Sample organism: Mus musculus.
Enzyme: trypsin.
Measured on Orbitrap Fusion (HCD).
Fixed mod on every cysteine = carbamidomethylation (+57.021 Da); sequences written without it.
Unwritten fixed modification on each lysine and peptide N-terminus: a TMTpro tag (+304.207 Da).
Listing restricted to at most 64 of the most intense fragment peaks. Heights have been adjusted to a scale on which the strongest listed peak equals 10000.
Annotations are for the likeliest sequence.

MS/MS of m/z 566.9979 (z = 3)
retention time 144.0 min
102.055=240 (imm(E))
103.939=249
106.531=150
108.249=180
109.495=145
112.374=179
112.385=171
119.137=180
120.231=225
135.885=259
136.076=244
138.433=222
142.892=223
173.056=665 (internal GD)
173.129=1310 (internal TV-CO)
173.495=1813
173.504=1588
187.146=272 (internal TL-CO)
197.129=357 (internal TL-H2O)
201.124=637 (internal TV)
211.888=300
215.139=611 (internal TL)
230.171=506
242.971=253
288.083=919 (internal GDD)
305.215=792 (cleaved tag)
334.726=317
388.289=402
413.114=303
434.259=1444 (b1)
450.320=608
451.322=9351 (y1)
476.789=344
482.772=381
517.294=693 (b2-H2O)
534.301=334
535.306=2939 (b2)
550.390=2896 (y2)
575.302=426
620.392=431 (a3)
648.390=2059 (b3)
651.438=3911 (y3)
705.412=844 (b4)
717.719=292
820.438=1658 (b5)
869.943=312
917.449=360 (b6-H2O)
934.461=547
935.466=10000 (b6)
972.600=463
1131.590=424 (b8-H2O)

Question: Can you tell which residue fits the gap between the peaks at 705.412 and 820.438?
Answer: That is a gap of 115.026, so it matches aspartate (D) (residue mass 115.027).

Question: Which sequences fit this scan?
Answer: ETLGDDITVK
Confidence in the match: near certain, 99%

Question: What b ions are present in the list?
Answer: b1, b2, b3, b4, b5 and b6.